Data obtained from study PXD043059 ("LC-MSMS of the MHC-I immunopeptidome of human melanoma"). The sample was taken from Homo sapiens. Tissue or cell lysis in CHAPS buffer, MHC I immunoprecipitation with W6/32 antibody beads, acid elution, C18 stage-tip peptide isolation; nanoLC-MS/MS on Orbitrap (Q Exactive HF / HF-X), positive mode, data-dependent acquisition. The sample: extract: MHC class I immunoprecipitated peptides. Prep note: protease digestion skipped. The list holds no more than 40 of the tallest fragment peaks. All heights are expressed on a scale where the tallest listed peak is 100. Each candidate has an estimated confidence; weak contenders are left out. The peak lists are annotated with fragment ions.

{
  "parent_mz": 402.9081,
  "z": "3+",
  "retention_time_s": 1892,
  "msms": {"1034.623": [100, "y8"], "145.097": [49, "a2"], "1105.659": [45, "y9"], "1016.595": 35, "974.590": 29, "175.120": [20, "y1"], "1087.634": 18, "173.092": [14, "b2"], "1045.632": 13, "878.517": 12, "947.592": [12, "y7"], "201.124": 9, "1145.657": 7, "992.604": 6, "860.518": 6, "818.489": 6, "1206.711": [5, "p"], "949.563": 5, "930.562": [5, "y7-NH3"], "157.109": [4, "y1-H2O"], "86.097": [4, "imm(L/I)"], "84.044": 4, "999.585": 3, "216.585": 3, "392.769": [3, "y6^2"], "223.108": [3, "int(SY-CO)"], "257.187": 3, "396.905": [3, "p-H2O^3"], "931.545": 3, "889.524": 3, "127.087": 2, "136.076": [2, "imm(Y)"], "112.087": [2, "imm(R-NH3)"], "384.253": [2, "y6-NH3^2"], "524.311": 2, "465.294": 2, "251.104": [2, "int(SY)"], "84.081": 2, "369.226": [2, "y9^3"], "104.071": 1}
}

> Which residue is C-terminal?
R (arginine).

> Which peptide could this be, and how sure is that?
TASYLIRARR
Estimated confidence: 0.95